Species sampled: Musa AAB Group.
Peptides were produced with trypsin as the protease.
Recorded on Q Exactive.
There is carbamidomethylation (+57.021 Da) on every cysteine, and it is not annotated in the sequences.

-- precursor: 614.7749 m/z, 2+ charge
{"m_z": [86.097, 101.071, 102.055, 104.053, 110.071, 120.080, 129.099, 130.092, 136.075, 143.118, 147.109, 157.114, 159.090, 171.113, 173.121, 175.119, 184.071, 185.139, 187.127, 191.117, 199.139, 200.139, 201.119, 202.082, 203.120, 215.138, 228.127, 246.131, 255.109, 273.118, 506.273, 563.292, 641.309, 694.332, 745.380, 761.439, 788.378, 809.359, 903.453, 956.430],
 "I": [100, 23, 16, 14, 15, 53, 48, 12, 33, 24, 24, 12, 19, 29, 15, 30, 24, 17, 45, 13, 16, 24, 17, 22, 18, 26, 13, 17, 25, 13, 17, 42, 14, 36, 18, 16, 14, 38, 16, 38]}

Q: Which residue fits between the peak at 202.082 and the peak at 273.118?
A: Peak-to-peak difference 71.036; matches alanine (A), residue mass 71.037.

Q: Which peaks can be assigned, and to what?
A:
y1	175.12
y4	506.27
y5	563.29
y6	694.33
y7	809.36
y8	956.43
b3	202.08
b4	273.12
b3-H2O	184.07
b4-H2O	255.11
imm(M)	104.05
imm(F)	120.08
imm(Y)	136.08

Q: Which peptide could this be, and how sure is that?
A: GGSAFDMGPAYR
P(correct): 0.99
Close rivals: n/a

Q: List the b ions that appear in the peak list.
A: b3 and b4.

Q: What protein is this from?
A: (wild Malaysian banana) hypothetical protein (GSMUA_228950.1, A0A8D7EYU5, Musa acuminata), residues 17 to 28; number of other genes with the same peptide: 7.

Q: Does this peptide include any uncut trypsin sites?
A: None.